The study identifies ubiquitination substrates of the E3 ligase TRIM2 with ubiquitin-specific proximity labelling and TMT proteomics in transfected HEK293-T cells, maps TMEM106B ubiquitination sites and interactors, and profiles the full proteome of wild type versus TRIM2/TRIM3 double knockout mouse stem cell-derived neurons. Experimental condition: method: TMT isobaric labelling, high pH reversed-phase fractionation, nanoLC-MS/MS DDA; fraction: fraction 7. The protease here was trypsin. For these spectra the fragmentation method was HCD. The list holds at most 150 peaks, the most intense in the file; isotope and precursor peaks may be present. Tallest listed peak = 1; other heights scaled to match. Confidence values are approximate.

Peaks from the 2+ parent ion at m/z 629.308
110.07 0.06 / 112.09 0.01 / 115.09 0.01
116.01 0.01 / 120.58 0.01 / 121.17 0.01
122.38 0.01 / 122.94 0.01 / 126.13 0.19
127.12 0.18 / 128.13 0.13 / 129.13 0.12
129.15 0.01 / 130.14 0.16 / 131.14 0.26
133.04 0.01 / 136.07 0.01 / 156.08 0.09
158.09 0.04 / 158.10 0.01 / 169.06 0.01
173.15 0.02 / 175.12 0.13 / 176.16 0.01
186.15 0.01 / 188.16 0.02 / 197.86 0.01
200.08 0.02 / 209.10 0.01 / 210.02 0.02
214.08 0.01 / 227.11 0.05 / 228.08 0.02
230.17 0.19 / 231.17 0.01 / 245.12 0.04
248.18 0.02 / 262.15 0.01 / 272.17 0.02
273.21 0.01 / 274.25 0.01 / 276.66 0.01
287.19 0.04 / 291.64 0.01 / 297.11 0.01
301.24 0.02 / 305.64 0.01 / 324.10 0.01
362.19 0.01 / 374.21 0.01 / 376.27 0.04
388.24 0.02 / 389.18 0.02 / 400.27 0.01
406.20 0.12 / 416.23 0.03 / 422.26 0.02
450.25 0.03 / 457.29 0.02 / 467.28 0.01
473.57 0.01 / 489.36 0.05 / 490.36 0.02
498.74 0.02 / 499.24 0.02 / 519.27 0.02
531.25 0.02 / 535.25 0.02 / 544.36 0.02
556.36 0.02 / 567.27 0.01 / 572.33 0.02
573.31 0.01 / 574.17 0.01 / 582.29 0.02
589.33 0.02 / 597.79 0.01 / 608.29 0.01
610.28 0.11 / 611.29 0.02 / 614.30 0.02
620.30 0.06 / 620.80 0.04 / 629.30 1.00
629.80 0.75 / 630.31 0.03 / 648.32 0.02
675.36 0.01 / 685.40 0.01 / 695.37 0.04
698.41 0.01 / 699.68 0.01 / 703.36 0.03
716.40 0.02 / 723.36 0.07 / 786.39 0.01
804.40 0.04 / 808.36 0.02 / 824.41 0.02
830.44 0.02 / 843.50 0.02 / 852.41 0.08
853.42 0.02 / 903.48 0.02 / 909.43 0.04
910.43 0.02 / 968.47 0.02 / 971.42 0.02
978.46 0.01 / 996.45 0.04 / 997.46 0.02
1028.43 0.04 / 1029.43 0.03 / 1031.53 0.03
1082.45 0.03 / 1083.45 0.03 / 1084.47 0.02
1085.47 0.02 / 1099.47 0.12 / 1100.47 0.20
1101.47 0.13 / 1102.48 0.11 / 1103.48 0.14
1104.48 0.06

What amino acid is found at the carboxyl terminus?
Arginine, i.e. R.

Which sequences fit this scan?
(+229.16)-GYC(+57.02)IEGSSR
Confidence: 99%
Also possible: none

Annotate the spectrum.
R-NH3 immonium 112.09, reporter 126.13, reporter 127.12, reporter 128.13, reporter 129.13, reporter 130.14, reporter 131.14, C(cam) immonium 133.04, Y immonium 136.07, y1-NH3 158.09, y1 175.12, intact tag 230.17, intact tag 13C 231.17, y2-NH3 245.12, y2 262.15, b1 287.19, y4-NH3 389.18, y4 406.20, a2 422.26, b2 450.25, y5 535.25, a3 582.29, b3 610.28, b3 13C 611.29, precursor-H2O²⁺ 620.30, precursor-H2O²⁺ 13C 620.80, precursor²⁺ 629.30, y6 648.32, a4 695.37, b4 723.36, y7 808.36, a5 824.41, b5 852.41, b5 13C 853.42, b6 909.43, b6 13C 910.43, a7 968.47, y8 971.42, b7 996.45, b7 13C 997.46

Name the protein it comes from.
Attractin-like protein 1 (Atrnl1, Q6A051, Mus musculus), residues 969 to 977.